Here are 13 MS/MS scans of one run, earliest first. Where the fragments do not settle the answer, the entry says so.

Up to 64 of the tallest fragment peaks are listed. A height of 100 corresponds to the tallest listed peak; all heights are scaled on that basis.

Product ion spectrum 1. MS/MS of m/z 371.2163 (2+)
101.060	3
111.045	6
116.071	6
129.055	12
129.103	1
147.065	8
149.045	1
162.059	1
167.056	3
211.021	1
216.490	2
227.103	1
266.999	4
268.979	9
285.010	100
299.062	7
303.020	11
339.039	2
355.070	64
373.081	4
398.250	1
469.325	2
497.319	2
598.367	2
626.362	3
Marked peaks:
y1	116.071
b6	626.362
a6	598.367
b5	497.319
a5	469.325
y2-H2O	227.103
b4	398.250
Top hit: GRIAVEP, probability 0.50
Precursor neutral mass: 740.418 Da

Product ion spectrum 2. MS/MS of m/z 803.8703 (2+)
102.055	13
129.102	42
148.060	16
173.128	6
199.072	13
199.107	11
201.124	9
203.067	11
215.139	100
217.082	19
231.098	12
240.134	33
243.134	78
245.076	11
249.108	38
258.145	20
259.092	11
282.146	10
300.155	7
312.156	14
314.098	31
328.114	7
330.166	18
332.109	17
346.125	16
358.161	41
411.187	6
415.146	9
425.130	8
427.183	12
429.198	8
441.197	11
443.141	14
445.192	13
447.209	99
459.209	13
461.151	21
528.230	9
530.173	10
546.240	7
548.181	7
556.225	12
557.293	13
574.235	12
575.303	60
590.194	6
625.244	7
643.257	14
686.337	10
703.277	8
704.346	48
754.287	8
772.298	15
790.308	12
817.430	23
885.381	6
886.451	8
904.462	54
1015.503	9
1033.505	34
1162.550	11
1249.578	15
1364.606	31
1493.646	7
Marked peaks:
a2	215.139
y4	447.209
b2	243.134
y5	575.303
y8	904.462
y6	704.346
b3	358.161
y2	249.108
y9	1033.505
int(EK-H2O)	240.134
int(Q[+0.9840]DS-H2O)	314.098
y12	1364.606
y7	817.430
int(Q[+0.9840]DSE)	461.151
int(EK)	258.145
int(SE)	217.082
a3	330.166
int(Q[+0.9840]DS)	332.109
y1	148.060
int(SEE)	346.125
b7-H2O	772.298
y11	1249.578
int(SE-H2O)	199.072
y5-H2O	557.293
int(EESI)	459.209
immonium E	102.055
b4	445.192
b4-H2O	427.183
b7	790.308
y2-H2O	231.098
b5-H2O	556.225
b5	574.235
y10	1162.550
int(Q[+0.9840]D)	245.076
int(DS)	203.067
int(EE)	259.092
int(PT)	199.107
y6-H2O	686.337
int(PTT-H2O)	282.146
int(SI)	201.124
y9-H2O	1015.503
y4-H2O	429.198
y8-H2O	886.451
b6	703.277
int(SEE-H2O)	328.114
a5	546.240
int(PTT)	300.155
y13	1493.646
int(SI-CO)	173.128
b8-H2O	885.381
Top hit: LQ[+0.9840]DSEESIEKPTTE, probability 0.99
Elemental formula: C66H107N15O31
Bonds covered: 12 of 13
Precursor neutral mass: 1605.726 Da

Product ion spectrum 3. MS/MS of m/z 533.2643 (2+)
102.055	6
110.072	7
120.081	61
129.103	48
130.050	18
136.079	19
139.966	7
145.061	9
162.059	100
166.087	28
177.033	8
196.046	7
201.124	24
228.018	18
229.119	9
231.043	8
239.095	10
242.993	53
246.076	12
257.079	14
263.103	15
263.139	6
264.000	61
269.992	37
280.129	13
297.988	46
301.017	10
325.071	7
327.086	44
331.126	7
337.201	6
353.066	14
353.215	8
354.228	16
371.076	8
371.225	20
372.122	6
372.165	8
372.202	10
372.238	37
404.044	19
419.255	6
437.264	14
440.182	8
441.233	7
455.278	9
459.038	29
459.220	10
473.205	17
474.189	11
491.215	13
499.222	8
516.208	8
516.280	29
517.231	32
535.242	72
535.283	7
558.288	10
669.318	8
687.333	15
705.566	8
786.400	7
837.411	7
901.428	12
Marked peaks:
immonium F	120.081
y1	166.087
a2	201.124
b7	687.333
y2-NH3	263.103
y4-NH3	491.215
y2	280.129
b6	558.288
b2	229.119
b7-H2O	669.318
y8	837.411
b8	786.400
immonium E	102.055
Top hit: VEKSGGEVNF, probability 0.80
Precursor neutral mass: 1064.514 Da

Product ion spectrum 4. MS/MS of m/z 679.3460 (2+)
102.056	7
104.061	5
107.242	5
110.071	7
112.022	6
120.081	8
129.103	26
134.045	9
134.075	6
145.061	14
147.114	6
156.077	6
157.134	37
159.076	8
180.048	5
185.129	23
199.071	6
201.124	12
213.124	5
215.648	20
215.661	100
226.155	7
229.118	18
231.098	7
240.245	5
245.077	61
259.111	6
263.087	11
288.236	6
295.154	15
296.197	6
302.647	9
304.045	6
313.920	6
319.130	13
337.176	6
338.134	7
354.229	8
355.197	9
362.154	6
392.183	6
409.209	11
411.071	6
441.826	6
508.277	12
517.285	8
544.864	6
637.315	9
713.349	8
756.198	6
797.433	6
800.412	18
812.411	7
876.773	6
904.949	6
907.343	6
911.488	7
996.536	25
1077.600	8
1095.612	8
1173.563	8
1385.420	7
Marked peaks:
y2-H2O	245.077
a2	157.134
b10	996.536
b2	185.129
b8	800.412
int(PDPVV)	508.277
y2	263.087
int(PDPV)	409.209
b4-H2O	355.197
int(PDPVVE)	637.315
y1	134.045
b11	1095.612
y11	1173.563
b11-H2O	1077.600
immonium E	102.056
y3	362.154
int(PVV)	296.197
Top hit: ALSTSKPDPVVED, probability 0.80
Precursor neutral mass: 1356.677 Da

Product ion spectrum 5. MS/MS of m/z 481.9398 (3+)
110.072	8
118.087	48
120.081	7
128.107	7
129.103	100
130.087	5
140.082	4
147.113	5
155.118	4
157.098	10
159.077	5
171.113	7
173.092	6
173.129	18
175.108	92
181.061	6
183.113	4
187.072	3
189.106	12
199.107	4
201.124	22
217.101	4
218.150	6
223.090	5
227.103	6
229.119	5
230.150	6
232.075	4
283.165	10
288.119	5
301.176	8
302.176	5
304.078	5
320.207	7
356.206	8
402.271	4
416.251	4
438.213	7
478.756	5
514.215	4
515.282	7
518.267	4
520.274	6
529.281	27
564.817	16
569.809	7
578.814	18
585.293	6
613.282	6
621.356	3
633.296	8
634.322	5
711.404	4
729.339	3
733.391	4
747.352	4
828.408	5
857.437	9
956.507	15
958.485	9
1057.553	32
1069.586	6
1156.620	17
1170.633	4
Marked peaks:
y2	175.108
y1	118.087
b10	1057.553
b10++	529.281
b2	201.124
b11++	578.814
a2	173.129
b11	1156.620
y2-H2O	157.098
b11-H2O++	569.809
int(IG)	171.113
b10-H2O++	520.274
int(PETGEV)	613.282
int(PE)	227.103
int(TK)	230.150
int(ETG)	288.119
int(TG)	159.077
int(EV)	229.119
int(PETGE)	514.215
b2-H2O	183.113
b4	416.251
int(PE-CO)	199.107
int(GE)	187.072
Top hit: VTKSKPETGEVIGV, probability 0.90
Elemental formula: C63H110N16O22
Bonds covered: 6 of 13
From protein: Oxygen-evolving enhancer protein 1-1, chloroplastic (PSBO1, P23321)
Precursor neutral mass: 1442.798 Da

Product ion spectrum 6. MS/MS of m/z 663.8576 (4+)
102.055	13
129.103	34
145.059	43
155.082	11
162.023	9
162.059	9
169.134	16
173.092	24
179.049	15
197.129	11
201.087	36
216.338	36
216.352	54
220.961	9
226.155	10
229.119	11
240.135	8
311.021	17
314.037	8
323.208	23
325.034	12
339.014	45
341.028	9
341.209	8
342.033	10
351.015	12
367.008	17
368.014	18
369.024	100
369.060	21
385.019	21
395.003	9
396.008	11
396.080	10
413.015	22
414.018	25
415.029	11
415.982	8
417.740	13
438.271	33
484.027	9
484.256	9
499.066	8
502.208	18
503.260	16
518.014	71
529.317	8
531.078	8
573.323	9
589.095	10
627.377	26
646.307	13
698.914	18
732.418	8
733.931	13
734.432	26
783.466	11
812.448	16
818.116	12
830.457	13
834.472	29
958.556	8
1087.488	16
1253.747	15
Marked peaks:
b2	201.087
y1-H2O	129.103
y11++	627.377
a2	173.092
b10	1087.488
y7-H2O	812.448
y11	1253.747
y7	830.457
immonium E	102.055
y14++	733.931
y23+++	818.116
y15++	783.466
y5	573.323
y9++	529.317
y8	958.556
Top hit: AQ[+0.9840]EEVQKSADVAAAPVVKEKPITDK, probability 0.85
Elemental formula: C115H194N30O41
Bonds covered: 8 of 24
Precursor neutral mass: 2651.401 Da

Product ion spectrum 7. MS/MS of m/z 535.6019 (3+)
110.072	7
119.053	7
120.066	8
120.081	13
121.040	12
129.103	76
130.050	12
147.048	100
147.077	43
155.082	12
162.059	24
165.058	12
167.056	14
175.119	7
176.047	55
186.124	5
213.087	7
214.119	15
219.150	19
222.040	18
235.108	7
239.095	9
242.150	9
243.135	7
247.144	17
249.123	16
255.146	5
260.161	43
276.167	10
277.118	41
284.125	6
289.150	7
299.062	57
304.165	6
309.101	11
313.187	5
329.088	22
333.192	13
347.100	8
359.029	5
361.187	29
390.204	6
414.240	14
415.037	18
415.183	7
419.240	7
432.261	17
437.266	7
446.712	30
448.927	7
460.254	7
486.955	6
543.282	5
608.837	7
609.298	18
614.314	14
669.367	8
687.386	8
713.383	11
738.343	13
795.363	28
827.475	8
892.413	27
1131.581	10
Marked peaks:
y8++	446.712
y7	795.363
y8	892.413
y5	609.298
b6	614.314
b4	414.240
immonium F	120.081
y6	738.343
b7	713.383
y2	276.167
y1	175.119
b5	543.282
Top hit: AKDVEAVPGEGFQ[+0.9840]TR, probability 0.95
Elemental formula: C69H109N19O25
Bonds covered: 9 of 14
Precursor neutral mass: 1603.784 Da

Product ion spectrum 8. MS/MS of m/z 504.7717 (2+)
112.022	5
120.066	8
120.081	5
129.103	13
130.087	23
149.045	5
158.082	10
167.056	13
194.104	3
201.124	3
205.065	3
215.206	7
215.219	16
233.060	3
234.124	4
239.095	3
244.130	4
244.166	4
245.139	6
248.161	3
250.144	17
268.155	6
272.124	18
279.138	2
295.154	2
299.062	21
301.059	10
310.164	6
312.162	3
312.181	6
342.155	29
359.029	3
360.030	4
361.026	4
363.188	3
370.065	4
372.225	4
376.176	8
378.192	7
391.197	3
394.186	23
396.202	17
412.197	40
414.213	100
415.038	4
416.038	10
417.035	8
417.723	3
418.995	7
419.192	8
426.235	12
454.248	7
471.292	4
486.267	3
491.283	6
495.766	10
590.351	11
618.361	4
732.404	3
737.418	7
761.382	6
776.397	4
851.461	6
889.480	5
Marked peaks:
y1-NH3	130.087
b3	272.124
y1-H2O	129.103
y5	590.351
p-H2O++	495.766
b4	419.192
y6	737.418
y4	491.283
immonium F	120.081
a3	244.130
a4	391.197
Top hit: VN[+0.9840]GFVESKK, probability 0.35
Precursor neutral mass: 1007.529 Da

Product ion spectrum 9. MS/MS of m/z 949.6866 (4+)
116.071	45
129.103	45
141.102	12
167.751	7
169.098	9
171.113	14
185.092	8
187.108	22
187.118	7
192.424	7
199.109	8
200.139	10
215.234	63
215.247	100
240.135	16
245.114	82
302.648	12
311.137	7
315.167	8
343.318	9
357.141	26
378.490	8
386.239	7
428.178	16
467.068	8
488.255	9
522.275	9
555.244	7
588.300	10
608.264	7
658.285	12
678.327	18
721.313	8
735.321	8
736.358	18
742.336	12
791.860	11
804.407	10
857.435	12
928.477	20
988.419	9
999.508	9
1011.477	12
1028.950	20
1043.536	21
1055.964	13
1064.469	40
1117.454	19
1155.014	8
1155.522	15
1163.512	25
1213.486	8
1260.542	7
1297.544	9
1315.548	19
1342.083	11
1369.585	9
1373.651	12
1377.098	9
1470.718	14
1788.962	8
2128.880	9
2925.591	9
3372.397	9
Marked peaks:
b9	1043.536
b2-H2O	240.135
y14++	742.336
y13	1297.544
b13-H2O++	721.313
y6	608.264
Top hit: KEWVENTGVGDEDFVSYVEKWM[+15.9949]DAGVSLLGGCCR isolated at M+1, probability 0.30
Precursor neutral mass: 3794.717 Da (M+1 peak)

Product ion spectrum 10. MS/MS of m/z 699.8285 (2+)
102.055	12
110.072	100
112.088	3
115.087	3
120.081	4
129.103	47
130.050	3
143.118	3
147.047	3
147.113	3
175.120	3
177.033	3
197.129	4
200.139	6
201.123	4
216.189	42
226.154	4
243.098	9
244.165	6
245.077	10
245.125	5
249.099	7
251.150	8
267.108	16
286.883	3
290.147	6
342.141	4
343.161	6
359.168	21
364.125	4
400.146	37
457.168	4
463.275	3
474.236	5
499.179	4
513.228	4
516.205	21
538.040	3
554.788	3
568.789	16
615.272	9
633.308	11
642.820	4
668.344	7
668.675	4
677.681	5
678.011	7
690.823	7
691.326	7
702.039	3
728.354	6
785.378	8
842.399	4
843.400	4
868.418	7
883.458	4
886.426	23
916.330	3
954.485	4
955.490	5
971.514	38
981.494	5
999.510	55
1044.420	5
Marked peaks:
immonium H	110.072
b9	999.510
a9	971.514
y3	400.146
b8	886.426
b4	516.205
int(HE)	267.108
b10++	568.789
immonium E	102.055
b11++	633.308
y2-H2O	245.077
b5	615.272
b7	785.378
int(LH)	251.150
p-H2O++ M+1	691.326
b8-H2O	868.418
p-H2O++	690.823
int(HE-H2O)	249.099
b6	728.354
b9-H2O	981.494
y4	513.228
y8	883.458
b4-NH3	499.179
immonium R-NH3	112.088
Top hit: RDEDVLGTLHED, probability 0.99
Elemental formula: C57H91N17O24
Bonds covered: 8 of 11
Precursor neutral mass: 1397.642 Da

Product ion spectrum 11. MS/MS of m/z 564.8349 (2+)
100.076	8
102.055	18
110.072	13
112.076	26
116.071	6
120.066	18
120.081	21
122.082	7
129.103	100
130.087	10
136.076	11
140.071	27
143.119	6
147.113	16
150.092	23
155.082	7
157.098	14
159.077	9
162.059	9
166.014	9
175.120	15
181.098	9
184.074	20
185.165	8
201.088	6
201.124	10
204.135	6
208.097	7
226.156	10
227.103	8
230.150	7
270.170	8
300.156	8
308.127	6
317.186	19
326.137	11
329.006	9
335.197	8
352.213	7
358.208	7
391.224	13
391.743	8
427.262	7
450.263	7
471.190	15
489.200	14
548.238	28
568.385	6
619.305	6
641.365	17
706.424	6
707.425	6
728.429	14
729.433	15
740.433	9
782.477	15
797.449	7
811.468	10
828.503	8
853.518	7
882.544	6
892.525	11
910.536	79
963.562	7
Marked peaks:
b10	910.536
y1-H2O	102.055
y1	120.066
b8	782.477
b10-H2O	892.525
y2-H2O	201.124
b8++	391.743
b9++	427.262
b9	853.518
b6	568.385
a2	143.119
a10	882.544
Top hit: IGVKGLVDAGVT, probability 0.75
Precursor neutral mass: 1127.655 Da

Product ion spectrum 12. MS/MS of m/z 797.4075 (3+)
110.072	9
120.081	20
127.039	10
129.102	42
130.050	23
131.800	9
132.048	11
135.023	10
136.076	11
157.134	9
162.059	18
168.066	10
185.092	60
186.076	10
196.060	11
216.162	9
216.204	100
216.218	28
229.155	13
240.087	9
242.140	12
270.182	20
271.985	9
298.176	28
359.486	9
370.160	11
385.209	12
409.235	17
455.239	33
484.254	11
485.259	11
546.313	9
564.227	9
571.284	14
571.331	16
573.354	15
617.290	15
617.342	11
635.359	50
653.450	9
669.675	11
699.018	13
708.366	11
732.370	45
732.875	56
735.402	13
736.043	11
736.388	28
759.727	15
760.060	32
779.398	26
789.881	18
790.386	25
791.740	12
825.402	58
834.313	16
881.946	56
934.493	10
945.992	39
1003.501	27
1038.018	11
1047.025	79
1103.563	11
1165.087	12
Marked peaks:
y18-NH3++	1003.501
immonium F	120.081
p-NH3+++	791.740
immonium Y	136.076
immonium H	110.072
Top hit: MVHSTGPANAQYLSNLVFERR, probability 0.25 or SPICCIMGHVDSGKTKLLDCIR isolated at M+1, probability 0.20
More than one peptide fits the precursor and some of the fragments.
Precursor neutral mass: 2389.201 Da

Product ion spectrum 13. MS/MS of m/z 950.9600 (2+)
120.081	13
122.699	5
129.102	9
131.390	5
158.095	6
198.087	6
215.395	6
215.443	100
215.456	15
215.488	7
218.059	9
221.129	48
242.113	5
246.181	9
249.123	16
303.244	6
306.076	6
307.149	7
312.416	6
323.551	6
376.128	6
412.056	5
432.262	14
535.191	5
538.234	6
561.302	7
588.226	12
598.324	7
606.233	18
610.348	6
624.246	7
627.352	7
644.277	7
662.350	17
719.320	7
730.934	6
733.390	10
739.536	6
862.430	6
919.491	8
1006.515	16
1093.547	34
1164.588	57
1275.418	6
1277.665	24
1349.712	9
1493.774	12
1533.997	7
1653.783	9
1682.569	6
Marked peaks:
y11	1164.588
a2	221.129
y10	1093.547
y12	1277.665
b7-H2O	606.233
y5	662.350
b2	249.123
y9	1006.515
y3	432.262
immonium F	120.081
y6	733.390
y1-H2O	129.102
int(GCG)	218.059
y2	246.181
y8	919.491
b7	624.246
b8-H2O	719.320
y4	561.302
b6-H2O	535.191
Top hit: TFGCGSAIASSSVATEWVK, probability 0.90
Precursor neutral mass: 1899.905 Da

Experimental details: Source species: Arabidopsis thaliana. Recorded for this sample: strain: Col-0; material: leaf (rosette); genotype: wild type; time: 6 weeks; extract: TCA/acetone extract, SCX peptide enrichment. Peptides were produced with trypsin as the protease. The instrument used was Q Exactive HF-X.